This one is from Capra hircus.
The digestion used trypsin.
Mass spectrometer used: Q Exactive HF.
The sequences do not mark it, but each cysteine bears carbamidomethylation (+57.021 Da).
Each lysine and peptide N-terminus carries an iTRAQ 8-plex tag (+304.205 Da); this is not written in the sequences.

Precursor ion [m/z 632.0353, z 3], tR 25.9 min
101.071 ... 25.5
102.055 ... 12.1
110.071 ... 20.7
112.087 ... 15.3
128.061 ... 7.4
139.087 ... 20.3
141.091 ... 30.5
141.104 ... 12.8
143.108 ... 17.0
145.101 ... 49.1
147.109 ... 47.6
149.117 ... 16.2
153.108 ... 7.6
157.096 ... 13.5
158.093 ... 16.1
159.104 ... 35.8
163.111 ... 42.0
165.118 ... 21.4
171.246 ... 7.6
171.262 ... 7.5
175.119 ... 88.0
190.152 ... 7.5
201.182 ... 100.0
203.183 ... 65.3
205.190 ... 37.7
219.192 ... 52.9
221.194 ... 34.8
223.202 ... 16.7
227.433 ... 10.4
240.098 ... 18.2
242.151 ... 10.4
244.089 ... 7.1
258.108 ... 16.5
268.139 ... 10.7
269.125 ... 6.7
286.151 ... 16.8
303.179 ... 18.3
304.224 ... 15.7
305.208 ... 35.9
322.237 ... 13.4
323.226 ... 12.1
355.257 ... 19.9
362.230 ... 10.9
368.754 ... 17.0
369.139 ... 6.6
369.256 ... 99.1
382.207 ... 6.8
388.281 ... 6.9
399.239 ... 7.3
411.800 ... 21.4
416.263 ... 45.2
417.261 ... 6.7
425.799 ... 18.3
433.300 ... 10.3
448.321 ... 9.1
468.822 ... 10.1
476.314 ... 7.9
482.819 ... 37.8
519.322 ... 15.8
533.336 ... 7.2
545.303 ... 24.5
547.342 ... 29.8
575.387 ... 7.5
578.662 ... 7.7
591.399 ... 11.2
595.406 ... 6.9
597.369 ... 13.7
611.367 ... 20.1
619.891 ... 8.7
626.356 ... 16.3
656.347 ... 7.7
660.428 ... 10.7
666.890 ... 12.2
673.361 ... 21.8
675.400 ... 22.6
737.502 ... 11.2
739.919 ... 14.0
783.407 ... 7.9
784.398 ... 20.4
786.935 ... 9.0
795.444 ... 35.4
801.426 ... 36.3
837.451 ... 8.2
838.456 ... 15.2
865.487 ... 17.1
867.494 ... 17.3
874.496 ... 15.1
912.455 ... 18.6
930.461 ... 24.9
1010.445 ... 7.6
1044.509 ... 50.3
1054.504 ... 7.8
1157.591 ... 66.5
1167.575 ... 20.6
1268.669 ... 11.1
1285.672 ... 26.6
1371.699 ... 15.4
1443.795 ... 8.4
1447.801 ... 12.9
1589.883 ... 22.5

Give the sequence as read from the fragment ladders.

For precursor m/z 632.0353 and charge 3+: neutral mass 1893.084 Da.

y fragments, read from the C-terminus, starting with one water and one proton (19.018):
y1 175.119: +156.101 = R
y2 303.179: +128.060 = Q
y3 416.263: +113.084 = L/I
y4 545.303: +129.040 = E
y5 673.361: +128.058 = Q
y6 801.426: +128.065 = Q
y7 930.461: +129.035 = E
y8 1044.509: +114.048 = N
y9 1157.591: +113.082 = L/I
Remaining mass between the last y ion and MH+: 736.50 = K(+304.21) with the terminal +304.21

The match is the peptide KLNEQQELQR. Its calculated mass is 1893.089 Da. These steps cannot tell L from I.

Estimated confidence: 99%
Matched peaks: 101.071 = immonium Q; 102.055 = immonium E; 112.087 = immonium R-NH3; 158.093 = y1-NH3; 175.119 = y1; 286.151 = y2-NH3; 303.179 = y2; 369.256 = b1 2+; 399.239 = y3-NH3; 416.263 = y3; 425.799 = b2 2+; 482.819 = b3 2+; 545.303 = y4; 547.342 = b4 2+; 611.367 = b5 2+; 626.356 = p-NH3 3+; 656.347 = y5-NH3; 666.890 = b6-NH3 2+; 673.361 = y5; 675.400 = b6 2+; 737.502 = b1; 739.919 = b7 2+; 783.407 = y6-H2O; 784.398 = y6-NH3; 801.426 = y6; 912.455 = y7-H2O; 930.461 = y7; 1044.509 = y8; 1157.591 = y9